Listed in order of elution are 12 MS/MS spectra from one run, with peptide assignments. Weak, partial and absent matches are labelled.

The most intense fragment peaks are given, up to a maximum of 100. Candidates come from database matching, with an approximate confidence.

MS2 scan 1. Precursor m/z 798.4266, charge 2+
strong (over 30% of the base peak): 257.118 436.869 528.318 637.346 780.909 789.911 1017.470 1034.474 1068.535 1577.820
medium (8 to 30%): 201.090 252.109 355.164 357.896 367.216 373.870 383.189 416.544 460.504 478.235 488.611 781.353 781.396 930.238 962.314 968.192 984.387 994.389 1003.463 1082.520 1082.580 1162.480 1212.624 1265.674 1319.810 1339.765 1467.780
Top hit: QQKENAQQLPVANK (prob. 45%); else something unlisted (prob. 55%)
Observed mass: 1594.839 Da
Peak labels:
b2+: 257.118
b8++: 478.235
y5+: 528.318
precursor-NH3++: 789.911
b9+: 1068.535
y10+: 1082.580
y13+: 1467.780

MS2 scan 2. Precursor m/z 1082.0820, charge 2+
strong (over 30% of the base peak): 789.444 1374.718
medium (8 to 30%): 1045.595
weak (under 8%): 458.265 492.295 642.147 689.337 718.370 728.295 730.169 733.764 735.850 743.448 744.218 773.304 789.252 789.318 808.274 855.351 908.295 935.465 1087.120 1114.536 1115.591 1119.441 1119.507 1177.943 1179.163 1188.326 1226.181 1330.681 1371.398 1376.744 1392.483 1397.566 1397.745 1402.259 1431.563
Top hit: none found
Observed mass: 2162.149 Da

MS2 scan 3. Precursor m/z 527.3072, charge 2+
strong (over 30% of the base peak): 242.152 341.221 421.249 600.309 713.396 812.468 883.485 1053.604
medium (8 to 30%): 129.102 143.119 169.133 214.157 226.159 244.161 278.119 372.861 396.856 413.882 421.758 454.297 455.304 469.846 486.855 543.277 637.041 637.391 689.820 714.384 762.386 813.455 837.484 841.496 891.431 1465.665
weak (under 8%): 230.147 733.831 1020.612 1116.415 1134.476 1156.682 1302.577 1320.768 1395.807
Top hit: VRSEQIPPK (prob. 45%); else something unlisted (prob. 55%)
Observed mass: 1052.600 Da
Peak labels:
y1-H2O+: 129.102
y2+: 244.161
y3+: 341.221
y4+: 454.297
b5+: 600.309
b6+: 713.396
precursor+: 1053.604

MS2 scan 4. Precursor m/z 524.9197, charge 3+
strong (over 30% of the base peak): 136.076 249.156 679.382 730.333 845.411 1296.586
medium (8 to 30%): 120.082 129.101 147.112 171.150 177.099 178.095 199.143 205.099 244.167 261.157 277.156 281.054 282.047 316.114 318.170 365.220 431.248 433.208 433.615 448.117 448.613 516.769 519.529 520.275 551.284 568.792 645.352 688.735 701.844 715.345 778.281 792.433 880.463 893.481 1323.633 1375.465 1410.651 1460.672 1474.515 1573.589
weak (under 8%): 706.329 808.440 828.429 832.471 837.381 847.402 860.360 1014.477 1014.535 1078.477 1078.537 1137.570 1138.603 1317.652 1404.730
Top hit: IYC[Carbamidomethyl]GGETFDQVRK (prob. 85%); else something unlisted (prob. 15%)
Modified residues: carbamidomethylation on C3
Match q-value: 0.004
Observed mass: 1571.737 Da
Residues the ladder does not order: G4-E6, F8-R12
Peak labels:
imm. F: 120.082
y1-H2O+: 129.101
imm. Y: 136.076
y1+: 147.112
a2+: 249.156
b2+: 277.156
y10++: 568.792
y12++: 730.333
y6+: 792.433
y7+: 893.481
y11+: 1296.586

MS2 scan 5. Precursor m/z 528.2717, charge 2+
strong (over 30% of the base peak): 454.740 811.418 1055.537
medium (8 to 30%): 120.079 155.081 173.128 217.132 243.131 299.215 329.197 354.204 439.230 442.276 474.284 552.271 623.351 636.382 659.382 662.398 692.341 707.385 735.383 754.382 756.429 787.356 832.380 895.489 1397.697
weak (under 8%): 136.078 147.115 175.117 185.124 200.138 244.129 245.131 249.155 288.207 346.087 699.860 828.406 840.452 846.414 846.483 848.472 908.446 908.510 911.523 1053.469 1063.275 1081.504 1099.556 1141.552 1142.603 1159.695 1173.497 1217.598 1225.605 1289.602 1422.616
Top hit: FPGMAITYR (prob. 90%)
Modified residues: none
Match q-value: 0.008
Observed mass: 1054.529 Da
Residues the ladder does not order: A5-I6, T7-Y8
Peak labels:
imm. F: 120.079
imm. Y: 136.078
y1+: 175.117
a2+: 217.132
b2+: 245.131
y3+: 439.230
y8++: 454.740
y5+: 623.351
y6+: 754.382
y7+: 811.418
precursor+: 1055.537

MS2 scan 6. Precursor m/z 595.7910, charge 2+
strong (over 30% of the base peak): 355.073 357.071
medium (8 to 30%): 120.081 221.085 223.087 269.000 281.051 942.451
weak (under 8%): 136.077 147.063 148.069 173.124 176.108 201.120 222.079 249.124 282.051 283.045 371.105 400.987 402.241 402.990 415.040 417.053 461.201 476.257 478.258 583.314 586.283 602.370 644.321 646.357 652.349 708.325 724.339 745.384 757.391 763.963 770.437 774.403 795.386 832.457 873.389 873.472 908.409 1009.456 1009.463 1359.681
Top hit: FTFAEAYDVK (prob. 40%); else something unlisted (prob. 60%)
Observed mass: 1189.567 Da
Peak labels:
imm. F: 120.081
imm. Y: 136.077
b2+: 249.124
y6+: 724.339
y7+: 795.386
y8+: 942.451

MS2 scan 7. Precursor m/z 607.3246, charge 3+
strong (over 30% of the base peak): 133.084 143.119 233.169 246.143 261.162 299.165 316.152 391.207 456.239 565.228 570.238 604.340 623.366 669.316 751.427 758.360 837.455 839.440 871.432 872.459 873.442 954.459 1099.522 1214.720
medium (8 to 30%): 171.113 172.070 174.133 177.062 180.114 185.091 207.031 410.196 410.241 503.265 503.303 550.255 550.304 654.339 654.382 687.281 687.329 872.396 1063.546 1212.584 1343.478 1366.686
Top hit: none found
Observed mass: 1818.952 Da

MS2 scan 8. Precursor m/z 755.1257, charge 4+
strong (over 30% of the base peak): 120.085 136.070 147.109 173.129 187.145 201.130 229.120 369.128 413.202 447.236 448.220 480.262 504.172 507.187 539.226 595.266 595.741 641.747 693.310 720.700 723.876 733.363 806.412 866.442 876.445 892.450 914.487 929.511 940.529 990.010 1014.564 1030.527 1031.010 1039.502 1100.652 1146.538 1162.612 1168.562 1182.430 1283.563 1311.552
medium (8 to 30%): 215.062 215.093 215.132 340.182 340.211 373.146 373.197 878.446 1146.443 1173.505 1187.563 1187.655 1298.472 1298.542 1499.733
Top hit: unassigned
Observed mass: 3016.474 Da

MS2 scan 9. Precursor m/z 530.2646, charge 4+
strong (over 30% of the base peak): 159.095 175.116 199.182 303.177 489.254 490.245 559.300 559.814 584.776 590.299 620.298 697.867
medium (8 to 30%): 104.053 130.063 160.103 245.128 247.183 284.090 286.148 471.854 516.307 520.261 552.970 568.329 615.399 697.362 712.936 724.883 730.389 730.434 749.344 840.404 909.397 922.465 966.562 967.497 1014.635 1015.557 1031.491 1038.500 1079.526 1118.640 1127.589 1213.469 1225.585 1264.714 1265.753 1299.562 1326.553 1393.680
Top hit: unidentified
Observed mass: 2117.029 Da

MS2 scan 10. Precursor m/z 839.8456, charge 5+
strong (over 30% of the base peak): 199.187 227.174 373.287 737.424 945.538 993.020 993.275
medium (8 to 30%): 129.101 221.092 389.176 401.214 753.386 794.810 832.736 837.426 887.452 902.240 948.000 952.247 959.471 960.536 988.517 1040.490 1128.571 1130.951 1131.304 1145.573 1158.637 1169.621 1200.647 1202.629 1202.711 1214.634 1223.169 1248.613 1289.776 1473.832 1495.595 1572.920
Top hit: no peptide assigned
Observed mass: 4194.192 Da

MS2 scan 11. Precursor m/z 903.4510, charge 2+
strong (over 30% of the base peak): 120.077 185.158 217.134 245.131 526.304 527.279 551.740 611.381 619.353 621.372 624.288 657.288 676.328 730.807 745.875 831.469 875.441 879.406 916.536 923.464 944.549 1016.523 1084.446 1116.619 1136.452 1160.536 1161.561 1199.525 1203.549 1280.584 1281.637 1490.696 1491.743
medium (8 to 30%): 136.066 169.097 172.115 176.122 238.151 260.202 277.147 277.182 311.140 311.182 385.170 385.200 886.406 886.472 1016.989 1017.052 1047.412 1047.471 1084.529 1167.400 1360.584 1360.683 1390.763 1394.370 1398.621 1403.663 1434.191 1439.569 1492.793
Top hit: unknown
Observed mass: 1804.887 Da

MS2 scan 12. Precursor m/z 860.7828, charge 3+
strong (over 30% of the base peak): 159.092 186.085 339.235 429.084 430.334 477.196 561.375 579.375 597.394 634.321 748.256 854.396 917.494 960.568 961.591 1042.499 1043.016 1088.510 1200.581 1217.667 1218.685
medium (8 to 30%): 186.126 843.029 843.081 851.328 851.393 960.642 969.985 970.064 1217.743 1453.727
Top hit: LLNPEGYDANIYAWSSLLQTLAK (prob. 30%); else something unlisted (prob. 70%)
Observed mass: 2579.327 Da
Peak labels:
imm. W: 159.092
y9+: 960.568
y17-H2O++: 969.985
b11+: 1200.581
y11+: 1217.667

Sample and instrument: Conditions of this sample: organism: Schwanniomyces etchellsii; strain: CECT 11406; material: yeast cells. Proteins were cut into peptides with trypsin. Measurements were performed with TripleTOF 6600+ as the instrument.